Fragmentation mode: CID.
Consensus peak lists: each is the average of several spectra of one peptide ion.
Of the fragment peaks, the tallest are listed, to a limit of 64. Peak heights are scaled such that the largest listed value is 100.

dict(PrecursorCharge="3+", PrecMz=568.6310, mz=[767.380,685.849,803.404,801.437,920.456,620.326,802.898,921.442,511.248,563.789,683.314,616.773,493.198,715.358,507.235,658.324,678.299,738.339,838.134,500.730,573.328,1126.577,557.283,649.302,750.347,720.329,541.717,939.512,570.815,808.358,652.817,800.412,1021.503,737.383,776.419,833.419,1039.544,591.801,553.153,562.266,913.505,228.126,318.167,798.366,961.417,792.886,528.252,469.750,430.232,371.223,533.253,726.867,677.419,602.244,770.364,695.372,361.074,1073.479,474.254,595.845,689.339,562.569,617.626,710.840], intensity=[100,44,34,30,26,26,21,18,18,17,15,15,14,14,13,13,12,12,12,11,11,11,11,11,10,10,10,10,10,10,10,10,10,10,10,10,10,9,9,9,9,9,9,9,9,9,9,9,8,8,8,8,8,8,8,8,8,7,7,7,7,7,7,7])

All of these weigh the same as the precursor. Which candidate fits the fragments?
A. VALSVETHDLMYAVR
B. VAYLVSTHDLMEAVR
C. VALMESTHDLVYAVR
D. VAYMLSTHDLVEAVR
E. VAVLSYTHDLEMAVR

D fits best.

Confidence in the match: 99%
Matched peaks: y5 at 573.33, y7 at 801.44, y8++ at 469.75, y9 at 1039.54, y10 at 1126.58, y10++ at 563.79, y11++ at 620.33, y12++ at 685.85, y13++ at 767.38, y14++ at 802.90, b9-H2O++ at 500.73, y14++ 13C at 803.40